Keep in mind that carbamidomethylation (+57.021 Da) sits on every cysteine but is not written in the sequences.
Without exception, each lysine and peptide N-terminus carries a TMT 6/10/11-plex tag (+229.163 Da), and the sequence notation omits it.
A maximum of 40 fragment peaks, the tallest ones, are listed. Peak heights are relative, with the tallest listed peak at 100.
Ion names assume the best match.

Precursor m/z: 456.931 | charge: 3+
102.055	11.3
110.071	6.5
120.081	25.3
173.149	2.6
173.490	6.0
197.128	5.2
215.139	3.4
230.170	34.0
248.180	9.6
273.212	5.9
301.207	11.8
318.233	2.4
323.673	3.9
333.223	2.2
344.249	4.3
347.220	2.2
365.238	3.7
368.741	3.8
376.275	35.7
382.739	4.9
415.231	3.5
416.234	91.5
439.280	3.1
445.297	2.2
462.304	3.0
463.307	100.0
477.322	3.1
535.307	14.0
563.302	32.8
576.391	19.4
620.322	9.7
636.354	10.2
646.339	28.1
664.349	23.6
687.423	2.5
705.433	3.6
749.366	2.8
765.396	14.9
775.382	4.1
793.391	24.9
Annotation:
463.307: y2
416.234: b2
376.275: y1
230.170: cleaved tag
563.302: b3
646.339: b4-H2O
120.081: immonium F
793.391: b5
664.349: b4
576.391: y3
765.396: a5
535.307: a3
301.207: b1
102.055: immonium E
636.354: a4
273.212: a1
775.382: b5-H2O
705.433: y4
687.423: y4-H2O
445.297: y2-H2O
Match: ADFTEISK
Chance of being right: 0.99
Could also be: nothing close
Intensity explained: 85% | Observed mass: 1367.771 Da | Stretches of unproven order: none

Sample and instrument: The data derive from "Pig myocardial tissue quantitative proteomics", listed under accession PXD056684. The sample originates from Sus scrofa domesticus. Recorded for this sample: strain: Large White; material: myocardial tissue. Digested with trypsin. Spectra from Orbitrap Fusion, fragmentation method HCD.